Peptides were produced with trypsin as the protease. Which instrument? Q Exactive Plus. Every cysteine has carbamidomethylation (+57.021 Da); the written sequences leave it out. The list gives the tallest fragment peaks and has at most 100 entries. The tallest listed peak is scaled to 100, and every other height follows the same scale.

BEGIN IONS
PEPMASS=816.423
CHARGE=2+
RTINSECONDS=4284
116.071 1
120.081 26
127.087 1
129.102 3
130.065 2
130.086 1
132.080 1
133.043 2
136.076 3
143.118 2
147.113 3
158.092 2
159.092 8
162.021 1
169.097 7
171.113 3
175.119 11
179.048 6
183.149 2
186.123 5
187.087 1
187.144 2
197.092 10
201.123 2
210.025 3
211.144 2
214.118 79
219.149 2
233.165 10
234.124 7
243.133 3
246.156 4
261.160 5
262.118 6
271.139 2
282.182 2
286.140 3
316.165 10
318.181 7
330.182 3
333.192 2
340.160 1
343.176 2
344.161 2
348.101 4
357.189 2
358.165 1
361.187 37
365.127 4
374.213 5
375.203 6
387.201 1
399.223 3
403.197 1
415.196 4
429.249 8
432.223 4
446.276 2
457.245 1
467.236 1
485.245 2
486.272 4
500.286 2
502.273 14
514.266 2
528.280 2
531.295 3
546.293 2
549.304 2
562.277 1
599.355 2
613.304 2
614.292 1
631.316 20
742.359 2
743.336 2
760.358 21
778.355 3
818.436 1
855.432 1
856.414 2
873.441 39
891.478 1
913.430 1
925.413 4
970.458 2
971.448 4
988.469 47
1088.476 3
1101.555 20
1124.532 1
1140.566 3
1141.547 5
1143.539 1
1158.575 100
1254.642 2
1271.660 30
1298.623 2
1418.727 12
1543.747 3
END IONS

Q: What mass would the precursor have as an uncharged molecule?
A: Applying (m/z − 1.00728) × 2 yields 1630.831 Da.

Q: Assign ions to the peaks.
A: 175.119: y1 | 246.156: y2 | 374.213: y3 | 502.273: y4 | 631.316: y5 | 760.358: y6 | 873.441: y7 | 988.469: y8 | 1101.555: y9 | 1158.575: y10 | 1271.660: y11 | 1418.727: y12 | 214.118: b2 | 361.187: b3 | 531.295: b5 | 158.092: y1-NH3 | 357.189: y3-NH3 | 485.245: y4-NH3 | 613.304: y5-H2O | 614.292: y5-NH3 | 743.336: y6-NH3 | 855.432: y7-H2O | 856.414: y7-NH3 | 970.458: y8-H2O | 971.448: y8-NH3 | 1140.566: y10-H2O | 1141.547: y10-NH3 | 1254.642: y11-NH3 | 197.092: b2-NH3 | 343.176: b3-H2O | 344.161: b3-NH3 | 457.245: b4-NH3 | 514.266: b5-NH3 | 186.123: a2 | 333.192: a3 | 143.118: internal-LG-CO | 171.113: internal-LG | 233.165: internal-FL-CO | 234.124: internal-NF-CO | 243.133: internal-LE | 261.160: internal-FL | 262.118: internal-NF | 286.140: internal-GLD | 318.181: internal-FLG | 375.203: internal-NFL | 399.223: internal-LGLD | 432.223: internal-NFLG | 120.081: imm. F

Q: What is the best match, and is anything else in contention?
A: VNFLGLDLEEQQAR
Conf.: 99%

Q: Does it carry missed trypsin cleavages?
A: No missed sites.